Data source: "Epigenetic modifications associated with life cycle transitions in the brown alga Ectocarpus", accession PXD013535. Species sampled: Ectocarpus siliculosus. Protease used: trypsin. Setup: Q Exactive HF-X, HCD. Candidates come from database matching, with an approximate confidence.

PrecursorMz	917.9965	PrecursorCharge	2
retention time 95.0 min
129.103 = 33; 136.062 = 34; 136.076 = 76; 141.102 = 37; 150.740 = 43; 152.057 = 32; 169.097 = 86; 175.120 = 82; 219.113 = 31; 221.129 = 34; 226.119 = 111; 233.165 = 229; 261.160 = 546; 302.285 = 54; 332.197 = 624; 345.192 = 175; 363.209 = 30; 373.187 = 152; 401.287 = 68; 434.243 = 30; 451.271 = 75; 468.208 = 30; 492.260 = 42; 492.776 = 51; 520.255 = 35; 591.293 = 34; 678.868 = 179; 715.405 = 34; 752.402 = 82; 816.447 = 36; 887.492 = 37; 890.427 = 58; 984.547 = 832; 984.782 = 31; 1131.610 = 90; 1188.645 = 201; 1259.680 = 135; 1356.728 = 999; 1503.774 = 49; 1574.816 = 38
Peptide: FLAFPAGFPATAQDLIR (prob. 99%)
Mods: none | Calculated monoisotopic mass: 1833.9778 Da | Precursor error: +0.4 ppm | Share of listed intensity explained: 85% | Backbone bonds with an ion: 12 of 16 | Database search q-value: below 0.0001 | Species: Ectocarpus siliculosus | Neutral mass: 1833.978 Da
Peaks accounted for: 1356.728 y13, 984.547 y9, 332.197 b3, 261.160 b2, 233.165 a2, 1188.645 y11, 678.868 y13 2+, 373.187 internal FPAG, 1259.680 y12, 226.119 internal PAG, 1131.610 y10, 169.097 internal PA, 752.402 y14 2+, 175.120 y1, 401.287 y3, 492.776 y9 2+, 1503.774 y14, 1574.816 y15, 141.102 internal PA-CO, 887.492 y8, 816.447 y7, 715.405 y6, 219.113 internal AF